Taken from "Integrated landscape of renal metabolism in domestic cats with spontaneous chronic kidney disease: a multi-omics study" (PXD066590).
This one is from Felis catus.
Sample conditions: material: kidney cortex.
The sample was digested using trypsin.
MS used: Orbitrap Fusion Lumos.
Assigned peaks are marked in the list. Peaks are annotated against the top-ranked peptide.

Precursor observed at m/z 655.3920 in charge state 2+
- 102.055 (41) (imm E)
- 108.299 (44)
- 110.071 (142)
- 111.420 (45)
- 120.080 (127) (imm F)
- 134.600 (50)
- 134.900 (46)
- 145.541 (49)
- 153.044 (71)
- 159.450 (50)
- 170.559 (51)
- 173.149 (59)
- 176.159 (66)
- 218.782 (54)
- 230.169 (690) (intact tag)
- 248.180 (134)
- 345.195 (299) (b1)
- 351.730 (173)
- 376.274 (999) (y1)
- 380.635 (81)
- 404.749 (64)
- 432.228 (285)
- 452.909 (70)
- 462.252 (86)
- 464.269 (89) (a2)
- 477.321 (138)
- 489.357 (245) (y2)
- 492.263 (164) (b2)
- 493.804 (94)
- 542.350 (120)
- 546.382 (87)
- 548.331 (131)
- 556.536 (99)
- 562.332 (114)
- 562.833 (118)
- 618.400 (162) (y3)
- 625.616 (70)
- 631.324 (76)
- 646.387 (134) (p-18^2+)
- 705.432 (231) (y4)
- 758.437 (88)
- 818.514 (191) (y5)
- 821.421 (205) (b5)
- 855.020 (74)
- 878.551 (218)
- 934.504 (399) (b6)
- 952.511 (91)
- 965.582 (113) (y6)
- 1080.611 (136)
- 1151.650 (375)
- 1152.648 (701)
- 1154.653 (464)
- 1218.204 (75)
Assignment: (tmt)-DFLSEIK(tmt) [high, 99%]
Modified residues: a TMT 6/10/11-plex tag on the N-terminus and a TMT 6/10/11-plex tag on K7
Calculated monoisotopic mass: 1308.7695 Da
Mass error: -0.0 ppm
Matched intensity: 46%
Bond coverage: 6 of 6
Source protein: Olfactory receptor (OR8S1, A0ABI8AIX0)
Location: 84-90
Precursor neutral mass: 1308.769 Da
Residues whose order the peaks leave open: none